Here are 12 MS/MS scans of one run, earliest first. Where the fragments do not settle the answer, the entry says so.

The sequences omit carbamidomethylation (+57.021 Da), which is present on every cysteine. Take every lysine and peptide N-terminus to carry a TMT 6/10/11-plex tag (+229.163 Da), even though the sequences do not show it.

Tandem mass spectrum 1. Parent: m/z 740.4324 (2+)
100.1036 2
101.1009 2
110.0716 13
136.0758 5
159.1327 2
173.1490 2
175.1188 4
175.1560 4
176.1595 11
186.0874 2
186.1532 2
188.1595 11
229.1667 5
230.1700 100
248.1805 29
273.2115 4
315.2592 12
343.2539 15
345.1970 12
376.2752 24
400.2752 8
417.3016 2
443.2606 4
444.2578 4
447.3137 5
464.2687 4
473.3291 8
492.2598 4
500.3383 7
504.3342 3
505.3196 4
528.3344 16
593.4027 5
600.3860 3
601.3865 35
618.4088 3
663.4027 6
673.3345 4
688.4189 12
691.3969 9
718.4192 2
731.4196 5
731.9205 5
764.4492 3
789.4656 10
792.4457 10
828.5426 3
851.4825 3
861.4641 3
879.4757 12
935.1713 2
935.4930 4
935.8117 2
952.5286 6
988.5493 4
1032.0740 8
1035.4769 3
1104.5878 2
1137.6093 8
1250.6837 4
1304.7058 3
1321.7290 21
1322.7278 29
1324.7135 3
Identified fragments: immonium Y (136.0758), tag ion (230.1700), a1 (315.2592), b1 (343.2539), y1 (376.2752), b2 (400.2752), y2 (447.3137), a3 (500.3383), y3 (504.3342), b3 (528.3344), y4 (601.3865), a4 (663.4027), y5 (688.4189), b4 (691.3969), prec-H2O++ (731.4196), prec-NH3++ (731.9205), a5 (764.4492), y6 (789.4656), b5 (792.4457), a6 (851.4825), b6-H2O (861.4641), b6 (879.4757), y7 (952.5286), b9 (1104.5878), y9 (1137.6093)
Interpretation: LGQYTSPGAK
Certainty: more likely than not

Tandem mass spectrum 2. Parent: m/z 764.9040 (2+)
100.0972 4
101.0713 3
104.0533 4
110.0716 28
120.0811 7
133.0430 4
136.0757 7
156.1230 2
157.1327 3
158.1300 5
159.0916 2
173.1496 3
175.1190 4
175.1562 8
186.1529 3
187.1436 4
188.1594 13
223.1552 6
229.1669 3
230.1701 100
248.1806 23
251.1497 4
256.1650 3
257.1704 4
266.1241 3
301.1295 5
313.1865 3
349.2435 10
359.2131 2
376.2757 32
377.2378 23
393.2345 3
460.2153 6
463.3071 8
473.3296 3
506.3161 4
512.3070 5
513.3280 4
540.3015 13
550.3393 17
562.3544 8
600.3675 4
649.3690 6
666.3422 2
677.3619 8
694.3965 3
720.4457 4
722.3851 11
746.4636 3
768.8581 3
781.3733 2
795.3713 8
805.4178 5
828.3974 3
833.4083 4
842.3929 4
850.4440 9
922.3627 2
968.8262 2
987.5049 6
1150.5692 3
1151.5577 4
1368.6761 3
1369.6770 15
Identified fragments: immonium Q (101.0713), immonium H (110.0716), immonium F (120.0811), immonium C(cam) (133.0430), immonium Y (136.0757), immonium W (159.0916), tag ion (230.1701), a1 (349.2435), y1 (376.2757), b1 (377.2378), a2 (512.3070), b2 (540.3015), y2 (562.3544), a3 (649.3690), b3 (677.3619), y3 (722.3851), b4 (805.4178), y4 (850.4440), y5 (987.5049), y6 (1150.5692)
Interpretation: FYHQCWK as its M+2 isotope
Certainty: almost certain
Modifications: only the fixed ones; Calculated monoisotopic mass: 1525.7906 Da; Residues whose order the peaks leave open: none

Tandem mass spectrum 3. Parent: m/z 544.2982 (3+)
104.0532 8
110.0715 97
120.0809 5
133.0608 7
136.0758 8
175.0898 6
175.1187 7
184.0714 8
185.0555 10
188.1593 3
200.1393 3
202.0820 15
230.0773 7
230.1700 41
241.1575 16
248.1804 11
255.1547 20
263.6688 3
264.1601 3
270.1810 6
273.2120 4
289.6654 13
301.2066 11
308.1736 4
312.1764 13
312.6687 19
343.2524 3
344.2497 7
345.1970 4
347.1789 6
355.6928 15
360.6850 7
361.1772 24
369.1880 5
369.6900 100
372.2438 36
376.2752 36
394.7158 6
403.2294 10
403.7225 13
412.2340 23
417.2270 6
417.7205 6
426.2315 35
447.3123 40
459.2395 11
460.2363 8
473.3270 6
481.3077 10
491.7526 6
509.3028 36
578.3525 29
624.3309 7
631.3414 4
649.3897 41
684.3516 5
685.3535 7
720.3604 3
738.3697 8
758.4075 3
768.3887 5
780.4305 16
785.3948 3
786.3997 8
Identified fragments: immonium M (104.0532), immonium H (110.0715), int. N(deam)N-CO (202.0820), int. N(deam)N (230.0773), tag ion (230.1700), b3++ (255.1547), a1 (273.2120), b1 (301.2066), b4++ (312.6687), a2 (344.2497), b5-H2O++ (360.6850), b5-NH3++ (361.1772), b5++ (369.6900), b2 (372.2438), y1 (376.2752), b6-H2O++ (417.2270), b6-NH3++ (417.7205), b6++ (426.2315), y2 (447.3123), a3 (481.3077), b7++ (491.7526), b3 (509.3028), y3 (578.3525), b4 (624.3309), y4 (649.3897), b5-H2O (720.3604), b5 (738.3697), y5 (780.4305)
Interpretation: AAHN(deam)NLMAMAK
Certainty: highly likely
Other possibilities: AAHNN(deam)LMAMAK, less likely
The doubt is over which residue is modified.
Modifications: deamidation on N4; Calculated monoisotopic mass: 1629.8737 Da; Residues whose order the peaks leave open: none

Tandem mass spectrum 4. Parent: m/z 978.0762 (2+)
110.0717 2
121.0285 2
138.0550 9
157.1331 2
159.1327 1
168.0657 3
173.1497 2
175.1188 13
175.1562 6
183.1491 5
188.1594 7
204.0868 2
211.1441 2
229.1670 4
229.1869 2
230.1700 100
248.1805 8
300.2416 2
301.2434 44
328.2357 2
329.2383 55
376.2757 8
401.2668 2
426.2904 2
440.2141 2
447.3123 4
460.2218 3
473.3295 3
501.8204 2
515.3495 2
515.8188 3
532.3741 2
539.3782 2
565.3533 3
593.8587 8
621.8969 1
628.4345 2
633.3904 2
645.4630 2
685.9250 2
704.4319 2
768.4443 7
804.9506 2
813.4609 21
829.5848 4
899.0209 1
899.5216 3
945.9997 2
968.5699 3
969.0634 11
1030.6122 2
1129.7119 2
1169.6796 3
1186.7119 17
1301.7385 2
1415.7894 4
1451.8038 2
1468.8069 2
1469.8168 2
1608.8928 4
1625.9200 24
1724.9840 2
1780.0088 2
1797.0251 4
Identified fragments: y1 (175.1188), int. PI-CO (183.1491), int. PI (211.1441), tag ion (230.1700), a1 (301.2434), b1 (329.2383), b2 (426.2904), int. PIND (440.2141), y2-NH3 (515.3495), y2 (532.3741), b3 (539.3782), y8++ (565.3533), y9++ (593.8587), y3-NH3 (628.4345), y3 (645.4630), b5 (768.4443), y13-NH3++ (804.9506), y13++ (813.4609), y5 (829.5848), prec-H2O++ (968.5699), prec-NH3++ (969.0634), y9-NH3 (1169.6796), y9 (1186.7119), y10 (1301.7385), y11 (1415.7894), y13-NH3 (1608.8928), y13 (1625.9200)
Interpretation: VPINDGNGEAILKR as its M+1 isotope
Certainty: almost certain
Modifications: only the fixed ones; Calculated monoisotopic mass: 1953.1413 Da; Residues whose order the peaks leave open: N7-E9, A10-I11

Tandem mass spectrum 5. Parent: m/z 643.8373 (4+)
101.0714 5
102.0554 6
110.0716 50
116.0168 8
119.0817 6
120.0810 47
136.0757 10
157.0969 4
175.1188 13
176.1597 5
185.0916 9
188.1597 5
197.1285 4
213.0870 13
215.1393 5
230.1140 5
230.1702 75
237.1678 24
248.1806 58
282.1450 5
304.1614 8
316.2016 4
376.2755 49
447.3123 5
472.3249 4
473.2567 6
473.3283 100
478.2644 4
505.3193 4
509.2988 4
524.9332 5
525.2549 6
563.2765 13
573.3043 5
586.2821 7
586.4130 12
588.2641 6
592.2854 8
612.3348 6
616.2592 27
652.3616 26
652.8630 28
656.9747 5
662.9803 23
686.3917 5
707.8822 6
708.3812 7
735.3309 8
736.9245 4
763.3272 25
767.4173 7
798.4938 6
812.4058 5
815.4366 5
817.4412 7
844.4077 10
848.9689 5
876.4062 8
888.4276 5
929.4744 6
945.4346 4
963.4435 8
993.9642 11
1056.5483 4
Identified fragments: immonium E (102.0554), immonium H (110.0716), immonium F (120.0810), int. SP-CO (157.0969), int. SP (185.0916), int. PD (213.0870), tag ion (230.1702), y2++ (237.1678), y1 (376.2755), y2 (473.3283), b9+++ (524.9332), b10+++ (563.2765), y3 (586.4130), a3 (588.2641), b11+++ (592.2854), b3 (616.2592), b13+++ (662.9803), a4 (735.3309), y9++ (736.9245), b4 (763.3272), y5 (798.4938), b10++ (844.4077), y11++ (848.9689), b5 (876.4062), b6-H2O (945.4346), b6 (963.4435), b13++ (993.9642)
Interpretation: N(-nh3)ECFLSHKDDSPDLPK
Certainty: more likely than not

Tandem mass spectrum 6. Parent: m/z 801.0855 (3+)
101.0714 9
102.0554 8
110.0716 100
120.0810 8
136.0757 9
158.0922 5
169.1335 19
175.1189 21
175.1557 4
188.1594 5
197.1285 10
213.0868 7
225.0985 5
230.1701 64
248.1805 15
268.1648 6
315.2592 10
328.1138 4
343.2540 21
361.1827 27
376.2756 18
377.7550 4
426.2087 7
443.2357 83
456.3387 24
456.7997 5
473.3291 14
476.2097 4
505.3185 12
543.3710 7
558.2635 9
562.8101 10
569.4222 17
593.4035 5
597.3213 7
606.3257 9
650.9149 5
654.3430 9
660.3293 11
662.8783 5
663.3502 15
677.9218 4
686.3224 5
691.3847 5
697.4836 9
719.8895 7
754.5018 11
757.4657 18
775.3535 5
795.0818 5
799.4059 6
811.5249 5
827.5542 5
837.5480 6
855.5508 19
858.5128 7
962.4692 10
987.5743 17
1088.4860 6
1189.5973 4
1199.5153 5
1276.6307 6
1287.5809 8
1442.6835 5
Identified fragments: immonium Q (101.0714), immonium E (102.0554), immonium H (110.0716), immonium Y (136.0757), y1-NH3 (158.0922), y1 (175.1189), int. HS (225.0985), tag ion (230.1701), a1 (315.2592), b1 (343.2540), y4-NH3 (426.2087), y4 (443.2357), b2 (456.3387), b3 (543.3710), y5 (558.2635), b8++ (562.8101), b9-H2O++ (597.3213), b9++ (606.3257), b10-H2O++ (654.3430), b10++ (663.3502), y6 (686.3224), b11++ (719.8895), b5 (757.4657), prec-NH3+++ (795.0818), y7 (799.4059), b6 (858.5128), y8 (962.4692), y10 (1189.5973), y11 (1276.6307)
Interpretation: LISVDTEHSNIYLQN(deam)GPNR as its M+1 isotope
Certainty: highly likely
Modifications: deamidation on N15; Calculated monoisotopic mass: 2399.2284 Da; Residues whose order the peaks leave open: V4-D5, E7-H8, G16-N18

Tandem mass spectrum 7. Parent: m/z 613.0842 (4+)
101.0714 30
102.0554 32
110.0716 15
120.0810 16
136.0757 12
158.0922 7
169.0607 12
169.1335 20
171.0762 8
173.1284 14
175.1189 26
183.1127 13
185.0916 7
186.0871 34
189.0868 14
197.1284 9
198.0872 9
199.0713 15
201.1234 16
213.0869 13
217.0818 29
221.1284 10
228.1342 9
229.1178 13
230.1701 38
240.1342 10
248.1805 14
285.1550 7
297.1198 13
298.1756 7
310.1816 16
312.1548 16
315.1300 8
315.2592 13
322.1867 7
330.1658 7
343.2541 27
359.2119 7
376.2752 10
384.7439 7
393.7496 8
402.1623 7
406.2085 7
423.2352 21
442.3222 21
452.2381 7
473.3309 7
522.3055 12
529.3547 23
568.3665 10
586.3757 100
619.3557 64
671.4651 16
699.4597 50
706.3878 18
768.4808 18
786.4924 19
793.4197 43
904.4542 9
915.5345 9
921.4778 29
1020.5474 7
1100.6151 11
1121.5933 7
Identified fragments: immonium Q (101.0714), immonium E (102.0554), immonium F (120.0810), y1-NH3 (158.0922), int. PV-CO (169.1335), int. IS-CO (173.1284), y1 (175.1189), int. IS-H2O (183.1127), int. SP (185.0916), int. GQ (186.0871), int. SE-CO (189.0868), int. PV (197.1284), int. SE-H2O (199.0713), int. IS (201.1234), int. SE (217.0818), int. QV (228.1342), int. VE (229.1178), tag ion (230.1701), int. GQV (285.1550), int. EGQ-H2O (297.1198), int. PVT (298.1756), y5++ (310.1816), int. ISE-H2O (312.1548), int. EGQ (315.1300), a1 (315.2592), y2 (322.1867), int. ISE (330.1658), b1 (343.2541), int. SEGQ (402.1623), y3-NH3 (406.2085), y3 (423.2352), b2 (442.3222), y8-H2O++ (452.2381), y4 (522.3055), b3 (529.3547), b4-H2O (568.3665), b4 (586.3757), y5 (619.3557), a5 (671.4651), b5 (699.4597), y6 (706.3878), b6-H2O (768.4808), b6 (786.4924), y7 (793.4197), y8-NH3 (904.4542), b7 (915.5345), y8 (921.4778), y9 (1020.5474), b9 (1100.6151), y10 (1121.5933)
Interpretation: IVSGISEGQVETVQSSPVTFR
Certainty: more likely than not

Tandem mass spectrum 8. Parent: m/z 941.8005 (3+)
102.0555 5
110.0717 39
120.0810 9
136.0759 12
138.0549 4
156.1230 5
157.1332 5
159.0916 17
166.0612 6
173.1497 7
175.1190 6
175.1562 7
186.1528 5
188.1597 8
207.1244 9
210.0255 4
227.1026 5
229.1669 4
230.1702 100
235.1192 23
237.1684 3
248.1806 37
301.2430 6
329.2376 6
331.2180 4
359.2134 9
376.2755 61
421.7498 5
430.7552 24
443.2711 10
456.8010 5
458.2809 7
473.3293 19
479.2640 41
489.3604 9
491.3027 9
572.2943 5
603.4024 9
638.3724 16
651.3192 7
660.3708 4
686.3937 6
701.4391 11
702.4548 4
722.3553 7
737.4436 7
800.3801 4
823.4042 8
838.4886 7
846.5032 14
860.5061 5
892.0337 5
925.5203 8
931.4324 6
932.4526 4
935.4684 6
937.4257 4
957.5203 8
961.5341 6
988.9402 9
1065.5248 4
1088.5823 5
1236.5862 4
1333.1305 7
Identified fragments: immonium E (102.0555), immonium W (159.0916), tag ion (230.1702), a1 (301.2430), b1 (329.2376), y1 (376.2755), b5++ (421.7498), b2 (458.2809), b6++ (479.2640), y2 (489.3604), b8++ (572.2943), y3 (603.4024), b4 (686.3937), y5 (846.5032), b14++ (931.4324), prec-H2O+++ (935.4684), b6 (957.5203), y6 (961.5341), b15++ (988.9402), y8 (1236.5862)
Interpretation: VEVERN(deam)GEWGTVCDDGWNLK as its M+1 isotope
Certainty: highly likely
Modifications: deamidation on N6; Calculated monoisotopic mass: 2821.3747 Da; Residues whose order the peaks leave open: V3-E4, G7-E8, W9-V12, C13-D14, G16-W17

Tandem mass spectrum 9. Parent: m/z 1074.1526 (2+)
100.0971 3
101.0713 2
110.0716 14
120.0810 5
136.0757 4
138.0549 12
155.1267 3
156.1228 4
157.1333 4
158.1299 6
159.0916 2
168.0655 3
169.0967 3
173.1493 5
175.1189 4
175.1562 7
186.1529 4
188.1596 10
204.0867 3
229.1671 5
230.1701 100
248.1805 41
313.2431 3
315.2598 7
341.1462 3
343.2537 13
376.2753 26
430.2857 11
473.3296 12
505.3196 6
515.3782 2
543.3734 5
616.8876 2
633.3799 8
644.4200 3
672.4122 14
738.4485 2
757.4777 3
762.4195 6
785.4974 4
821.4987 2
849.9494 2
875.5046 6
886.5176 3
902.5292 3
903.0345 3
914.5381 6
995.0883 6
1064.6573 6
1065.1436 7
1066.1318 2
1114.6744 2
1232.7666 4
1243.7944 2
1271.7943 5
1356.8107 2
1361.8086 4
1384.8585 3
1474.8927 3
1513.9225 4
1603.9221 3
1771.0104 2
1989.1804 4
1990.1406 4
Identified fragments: immonium Q (101.0713), tag ion (230.1701), a1 (315.2598), b1 (343.2537), y1 (376.2753), b2 (430.2857), y2 (505.3196), a3 (515.3782), b3 (543.3734), y6++ (616.8876), y3 (633.3799), a4 (644.4200), b4 (672.4122), b9++ (757.4777), y4 (762.4195), b5 (785.4974), b10++ (821.4987), y5 (875.5046), y11++ (902.5292), y11++ isotope (903.0345), b6 (914.5381), prec-H2O++ (1064.6573), prec-NH3++ (1065.1436), y6 (1232.7666), b7 (1271.7943), y7 (1361.8086), y8 (1474.8927), b9 (1513.9225), y9 (1603.9221), b11 (1771.0104)
Interpretation: LSLEIEKLEQEK as its M+1 isotope
Certainty: almost certain
Modifications: only the fixed ones; Calculated monoisotopic mass: 2145.2865 Da; Residues whose order the peaks leave open: none

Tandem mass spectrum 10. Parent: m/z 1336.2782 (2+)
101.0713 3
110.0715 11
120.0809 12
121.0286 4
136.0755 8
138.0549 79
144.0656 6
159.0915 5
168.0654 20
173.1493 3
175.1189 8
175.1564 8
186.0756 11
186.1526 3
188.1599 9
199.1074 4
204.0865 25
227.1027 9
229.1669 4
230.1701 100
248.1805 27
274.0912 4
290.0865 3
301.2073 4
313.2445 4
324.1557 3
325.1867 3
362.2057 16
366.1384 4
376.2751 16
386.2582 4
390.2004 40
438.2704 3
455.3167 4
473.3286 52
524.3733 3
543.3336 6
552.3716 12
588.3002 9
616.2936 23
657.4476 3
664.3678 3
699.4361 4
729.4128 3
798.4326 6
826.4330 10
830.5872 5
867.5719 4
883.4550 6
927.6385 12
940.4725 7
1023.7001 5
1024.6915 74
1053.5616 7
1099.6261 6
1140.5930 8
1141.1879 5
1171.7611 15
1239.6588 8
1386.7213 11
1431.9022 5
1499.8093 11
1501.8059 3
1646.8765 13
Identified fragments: immonium F (120.0809), int. PE-CO (199.1074), int. PE (227.1027), tag ion (230.1701), int. PEP (324.1557), int. PLGG (325.1867), a1 (362.2057), y1 (376.2751), b1 (390.2004), int. PLGGL (438.2704), y2-H2O (455.3167), y2 (473.3286), int. PPK (552.3716), a3 (588.3002), b3 (616.2936), int. FPPK (699.4361), a5 (798.4326), b5 (826.4330), y3 (830.5872), b6 (883.4550), y4 (927.6385), b7 (940.4725), y5 (1024.6915), b8 (1053.5616), b16++ (1099.6261), b9 (1140.5930), y17++ (1141.1879), y6 (1171.7611), b10 (1239.6588), b11 (1386.7213), y8 (1431.9022), b12 (1499.8093), b13 (1646.8765)
Interpretation: CPEPLGGLSVFIFPPKPK as its M+1 isotope
Certainty: highly likely
Modifications: only the fixed ones; Calculated monoisotopic mass: 2669.5587 Da; Residues whose order the peaks leave open: P2-E3, P4-L5

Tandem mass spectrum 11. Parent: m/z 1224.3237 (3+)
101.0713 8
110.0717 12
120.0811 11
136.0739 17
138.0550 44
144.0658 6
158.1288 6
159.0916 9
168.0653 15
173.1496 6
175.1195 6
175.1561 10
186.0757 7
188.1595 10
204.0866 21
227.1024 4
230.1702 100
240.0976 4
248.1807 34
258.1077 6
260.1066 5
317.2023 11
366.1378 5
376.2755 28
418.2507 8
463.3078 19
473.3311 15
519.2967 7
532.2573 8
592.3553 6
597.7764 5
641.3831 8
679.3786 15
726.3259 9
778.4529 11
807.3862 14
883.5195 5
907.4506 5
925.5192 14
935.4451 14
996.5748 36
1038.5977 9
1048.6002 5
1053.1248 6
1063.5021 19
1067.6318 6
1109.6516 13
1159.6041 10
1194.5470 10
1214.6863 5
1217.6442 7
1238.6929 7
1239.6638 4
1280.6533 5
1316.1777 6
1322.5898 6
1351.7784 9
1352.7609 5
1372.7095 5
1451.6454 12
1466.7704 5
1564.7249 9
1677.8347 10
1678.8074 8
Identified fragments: immonium Q (101.0713), immonium F (120.0811), tag ion (230.1702), int. QE-H2O (240.0976), int. QE (258.1077), int. QM (260.1066), b1 (317.2023), y1 (376.2755), b2 (418.2507), y2 (463.3078), b3 (519.2967), y3 (592.3553), int. PAKD (641.3831), y4 (679.3786), y5 (778.4529), b5 (807.3862), a6 (907.4506), y6 (925.5192), b6 (935.4451), y14++ (996.5748), y7 (1038.5977), y15++ (1053.1248), b7 (1063.5021), y8 (1109.6516), b16++ (1159.6041), b8 (1194.5470), prec-H2O+++ (1217.6442), y9 (1238.6929), b18++ (1280.6533), b19++ (1316.1777), b9 (1322.5898), y10 (1351.7784), b20++ (1372.7095), b10 (1451.6454), y11 (1466.7704), b11 (1564.7249), b12 (1677.8347)
Interpretation: STTCQQQMQELLPAKDIEALFVSESK as its M+2 isotope
Certainty: almost certain
Modifications: only the fixed ones; Calculated monoisotopic mass: 3667.9410 Da; Residues whose order the peaks leave open: C4-Q5, P13-K15

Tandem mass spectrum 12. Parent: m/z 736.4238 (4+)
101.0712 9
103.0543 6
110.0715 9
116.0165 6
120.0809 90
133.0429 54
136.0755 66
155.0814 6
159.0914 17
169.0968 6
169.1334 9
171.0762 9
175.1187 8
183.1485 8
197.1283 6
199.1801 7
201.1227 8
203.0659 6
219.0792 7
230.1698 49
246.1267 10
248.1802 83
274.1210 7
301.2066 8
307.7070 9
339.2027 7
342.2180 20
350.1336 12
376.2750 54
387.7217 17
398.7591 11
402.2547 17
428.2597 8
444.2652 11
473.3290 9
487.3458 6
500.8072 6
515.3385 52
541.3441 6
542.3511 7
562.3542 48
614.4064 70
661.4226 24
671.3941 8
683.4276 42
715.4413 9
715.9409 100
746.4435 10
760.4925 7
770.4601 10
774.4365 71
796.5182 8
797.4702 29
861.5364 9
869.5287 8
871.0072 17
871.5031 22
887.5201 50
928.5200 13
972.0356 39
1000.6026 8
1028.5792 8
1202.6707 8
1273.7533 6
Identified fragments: none made
Interpretation: not identified

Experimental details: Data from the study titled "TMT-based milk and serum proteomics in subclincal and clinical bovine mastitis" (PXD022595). The sample was taken from Bos taurus. Sample conditions: material: serum. Peptides were produced with trypsin as the protease. The peptides were measured on Q Exactive.